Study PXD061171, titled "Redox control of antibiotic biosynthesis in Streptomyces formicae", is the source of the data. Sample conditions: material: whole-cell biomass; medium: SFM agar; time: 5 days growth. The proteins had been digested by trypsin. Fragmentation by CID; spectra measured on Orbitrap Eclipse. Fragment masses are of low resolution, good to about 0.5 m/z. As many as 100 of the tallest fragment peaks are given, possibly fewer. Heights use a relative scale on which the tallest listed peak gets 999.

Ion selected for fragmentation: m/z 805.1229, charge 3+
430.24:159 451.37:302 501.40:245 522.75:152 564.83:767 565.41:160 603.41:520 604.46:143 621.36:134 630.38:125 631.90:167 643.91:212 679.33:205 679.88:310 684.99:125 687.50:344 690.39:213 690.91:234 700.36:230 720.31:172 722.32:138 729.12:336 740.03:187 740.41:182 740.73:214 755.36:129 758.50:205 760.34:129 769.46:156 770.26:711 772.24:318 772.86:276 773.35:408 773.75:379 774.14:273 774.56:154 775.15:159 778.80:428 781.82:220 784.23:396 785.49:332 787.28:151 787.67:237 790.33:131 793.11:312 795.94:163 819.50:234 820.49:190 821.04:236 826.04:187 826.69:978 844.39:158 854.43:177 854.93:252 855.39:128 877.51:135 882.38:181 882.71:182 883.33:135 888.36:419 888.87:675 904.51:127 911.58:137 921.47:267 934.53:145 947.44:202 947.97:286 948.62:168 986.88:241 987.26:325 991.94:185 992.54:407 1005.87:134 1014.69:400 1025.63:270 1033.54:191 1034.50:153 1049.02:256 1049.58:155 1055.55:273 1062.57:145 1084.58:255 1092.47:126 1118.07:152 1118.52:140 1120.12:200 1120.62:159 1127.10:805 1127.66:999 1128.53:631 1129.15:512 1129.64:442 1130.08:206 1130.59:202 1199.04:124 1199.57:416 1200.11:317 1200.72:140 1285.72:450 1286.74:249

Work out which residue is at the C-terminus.
R = arginine.

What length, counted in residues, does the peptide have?
Peptide length = 16 residues.

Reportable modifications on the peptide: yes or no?
Yes - a TMTpro tag on the N-terminus and a TMTpro tag on K1.

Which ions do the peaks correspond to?
773.35: y6
844.39: y7 +A
1014.69: y9 +GL
1127.66: y10 +L
1285.72: y12 +GT
729.12: b8++
785.49: b9++ +L
821.04: b10++ +A
877.51: b11++ +L
934.53: b12++ +N
1055.55: b14++ +LE
1120.12: b15++ +E
1128.53: y10 isotope

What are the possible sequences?
[+304.2071]-K[+304.2071]FEDGTLGLALNLEER (99%)

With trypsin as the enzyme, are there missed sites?
1 missed: after K1.

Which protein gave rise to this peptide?
ATP synthase subunit alpha (atpA, A0ABY3WLA3), residues 58 to 73.

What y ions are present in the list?
y6, y7, y9, y10 and y12.